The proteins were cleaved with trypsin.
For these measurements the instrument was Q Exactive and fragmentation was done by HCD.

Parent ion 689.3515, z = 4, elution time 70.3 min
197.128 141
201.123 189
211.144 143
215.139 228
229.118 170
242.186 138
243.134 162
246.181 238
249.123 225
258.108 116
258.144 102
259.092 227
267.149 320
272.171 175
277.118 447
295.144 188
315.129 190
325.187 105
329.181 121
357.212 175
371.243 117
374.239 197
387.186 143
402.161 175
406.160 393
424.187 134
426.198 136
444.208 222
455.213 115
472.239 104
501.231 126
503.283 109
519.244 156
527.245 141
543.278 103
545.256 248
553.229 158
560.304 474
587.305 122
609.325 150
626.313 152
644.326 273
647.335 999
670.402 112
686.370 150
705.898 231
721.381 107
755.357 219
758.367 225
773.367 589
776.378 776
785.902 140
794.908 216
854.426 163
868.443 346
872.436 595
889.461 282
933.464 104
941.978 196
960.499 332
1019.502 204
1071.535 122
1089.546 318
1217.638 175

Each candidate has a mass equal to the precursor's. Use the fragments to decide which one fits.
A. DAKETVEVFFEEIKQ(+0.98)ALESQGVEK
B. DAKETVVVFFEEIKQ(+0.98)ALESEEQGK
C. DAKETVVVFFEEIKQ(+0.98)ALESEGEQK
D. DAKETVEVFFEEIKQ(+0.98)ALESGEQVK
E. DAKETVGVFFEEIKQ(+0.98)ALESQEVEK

Answer: D
Matched b and y ions by option: 19 for A, 3 for B, 3 for C, 22 for D and 3 for E.

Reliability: near certain
Peak labels: 246.181 (y(2) +VK); 374.239 (y(3) +Q); 503.283 (y(4) +E); 560.304 (y(5) +G); 647.335 (y(6) +S); 776.378 (y(7) +E); 889.461 (y(8) +L); 960.499 (y(9) +A); 1089.546 (y(10) +Q(+0.98)); 1217.638 (y(11) +K); 609.325 (y(11)++); 794.908 (y(14)++ +EEI); 868.443 (y(15)++ +F); 941.978 (y(16)++ +F); 444.208 (b(4)); 545.256 (b(5) +T); 644.326 (b(6) +V); 773.367 (b(7) +E); 387.186 (b(7)++); 872.436 (b(8) +V); 1019.502 (b(9) +F); 933.464 (b(16)++); 357.212 (y(3)-NH3); 543.278 (y(5)-NH3); 758.367 (y(7)-H2O); 472.239 (y(9)-NH3++); 1071.535 (y(10)-H2O); 721.381 (y(13)-H2O++); 785.902 (y(14)-H2O++); 426.198 (b(4)-H2O); 527.245 (b(5)-H2O); 626.313 (b(6)-H2O); 755.357 (b(7)-H2O); 854.426 (b(8)-H2O); 201.123 (TV internal); 215.139 (EI-CO internal); 229.118 (VE internal); 242.186 (IK internal); 243.134 (EI internal); 249.123 (FE-CO internal); 258.108 (EQ internal); 258.144 (KE internal); 259.092 (EE internal); 267.149 (FF-CO internal); 277.118 (FE internal); 295.144 (FF internal); 315.129 (GEQ internal); 329.181 (AKE internal); 402.161 (SGEQ internal); 406.160 (FEE internal); 424.187 (FFE internal); 519.244 (FEEI internal); 553.229 (FFEE internal)